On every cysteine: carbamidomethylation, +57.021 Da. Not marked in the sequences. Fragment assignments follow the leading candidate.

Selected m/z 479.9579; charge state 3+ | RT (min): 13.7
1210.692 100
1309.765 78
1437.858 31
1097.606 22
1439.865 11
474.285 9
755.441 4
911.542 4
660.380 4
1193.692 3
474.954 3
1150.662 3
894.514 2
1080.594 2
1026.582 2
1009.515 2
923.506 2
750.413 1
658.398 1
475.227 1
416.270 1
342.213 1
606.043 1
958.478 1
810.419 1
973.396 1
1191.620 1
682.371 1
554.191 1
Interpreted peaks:
342.213 b(6)++
474.285 prec-NH3+++
658.398 y(5)
755.441 y(6)
894.514 y(7)-NH3
911.542 y(7)
1026.582 y(8)
1080.594 y(9)-NH3
1097.606 y(9)
1150.662 b(10)
1210.692 y(10)
1309.765 y(11)
1437.858 prec
Best candidate: KVIADRPLEQLR
Confidence: 99%
Alternatives: none found
Calculated monoisotopic mass: 1436.8463 Da | Precursor error: +3.8 ppm | Observed mass: 1436.852 Da | Residues the ladder does not order: L8-Q10, L11-R12

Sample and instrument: Material from Phytophthora nicotianae was analysed. Sample details: material: zoospore flagella membrane fraction; time: zoospore stage; medium: V8 liquid medium, then 2% water agar for 7 days, zoospores released in water; extract: membrane-enriched (Mem-PER), SDS-PAGE gel band in-gel tryptic digest. Proteolysis: trypsin. Instrument = timsTOF Pro.